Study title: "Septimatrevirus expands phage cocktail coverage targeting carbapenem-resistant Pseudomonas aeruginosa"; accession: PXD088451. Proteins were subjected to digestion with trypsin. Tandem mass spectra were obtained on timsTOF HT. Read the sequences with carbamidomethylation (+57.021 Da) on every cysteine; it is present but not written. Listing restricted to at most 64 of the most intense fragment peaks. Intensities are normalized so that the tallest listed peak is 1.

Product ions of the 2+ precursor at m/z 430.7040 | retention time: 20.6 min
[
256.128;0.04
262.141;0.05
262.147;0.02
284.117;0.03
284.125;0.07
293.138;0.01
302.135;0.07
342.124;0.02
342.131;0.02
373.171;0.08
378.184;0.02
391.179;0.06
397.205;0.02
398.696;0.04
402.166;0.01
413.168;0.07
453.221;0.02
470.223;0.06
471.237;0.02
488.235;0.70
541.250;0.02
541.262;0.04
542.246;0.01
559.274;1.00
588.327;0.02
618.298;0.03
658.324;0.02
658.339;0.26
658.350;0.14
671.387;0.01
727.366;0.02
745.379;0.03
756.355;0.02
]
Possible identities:
- DSVAPEDK, very high
Calculated monoisotopic mass: 859.3923 Da | Mass error: +1.3 ppm | Share of listed intensity explained: 84% | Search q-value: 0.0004 | Specificity: one end was not made by the enzyme
Annotation:
[
256.128;0.04 ?
262.141;0.05 y(2)
262.147;0.02 ?
284.117;0.03 ?
284.125;0.07 b(3)-18
293.138;0.01 ?
302.135;0.07 b(3)
342.124;0.02 ?
342.131;0.02 PED internal
373.171;0.08 b(4)
378.184;0.02 ?
391.179;0.06 y(3)
397.205;0.02 VAPE internal
398.696;0.04 ?
402.166;0.01 ?
413.168;0.07 APED internal
453.221;0.02 ?
470.223;0.06 b(5)
471.237;0.02 ?
488.235;0.70 y(4)
541.250;0.02 ?
541.262;0.04 y(5)-18
542.246;0.01 y(5)-17
559.274;1.00 y(5)
588.327;0.02 ?
618.298;0.03 ?
658.324;0.02 ?
658.339;0.26 y(6)
658.350;0.14 ?
671.387;0.01 ?
727.366;0.02 y(7)-18
745.379;0.03 y(7)
756.355;0.02 ?
]